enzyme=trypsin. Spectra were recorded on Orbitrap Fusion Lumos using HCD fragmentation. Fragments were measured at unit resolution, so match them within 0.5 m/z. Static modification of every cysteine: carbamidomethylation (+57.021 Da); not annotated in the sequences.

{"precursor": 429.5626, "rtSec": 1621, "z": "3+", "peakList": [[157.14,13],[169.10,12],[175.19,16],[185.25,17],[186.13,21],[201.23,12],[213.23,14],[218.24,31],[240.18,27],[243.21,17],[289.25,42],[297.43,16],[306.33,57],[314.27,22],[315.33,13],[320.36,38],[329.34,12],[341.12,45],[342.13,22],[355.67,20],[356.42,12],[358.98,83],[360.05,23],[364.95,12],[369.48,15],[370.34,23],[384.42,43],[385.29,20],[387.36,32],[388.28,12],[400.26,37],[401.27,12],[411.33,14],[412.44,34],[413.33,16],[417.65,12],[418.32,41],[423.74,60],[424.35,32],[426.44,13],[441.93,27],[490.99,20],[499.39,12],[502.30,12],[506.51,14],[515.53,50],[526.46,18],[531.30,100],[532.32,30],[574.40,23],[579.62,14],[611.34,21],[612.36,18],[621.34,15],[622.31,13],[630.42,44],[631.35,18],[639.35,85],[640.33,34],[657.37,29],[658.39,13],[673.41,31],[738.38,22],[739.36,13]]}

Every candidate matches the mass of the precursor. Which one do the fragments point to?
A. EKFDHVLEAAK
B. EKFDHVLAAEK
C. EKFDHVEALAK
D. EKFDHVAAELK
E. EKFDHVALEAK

EKFDHVLEAAK, choice A. Series b and y, matched ions: 13 for A, 11 for B, 11 for C, 9 for D and 10 for E.

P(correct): 0.99
Assigned peaks:
y2: 218.24
b2-H2O: 240.18
y3: 289.25
b5 2+: 329.34
y7 2+: 384.42
y4: 418.32
p-H2O 3+: 423.74
y8 2+: 441.93
b4-H2O: 502.30
y9 2+: 515.53
y5: 531.30
y5 isotope: 532.32
y10 2+: 579.62
y6: 630.42
y6 isotope: 631.35
b5: 657.37
b5 isotope: 658.39
b6-H2O: 738.38
b6-H2O isotope: 739.36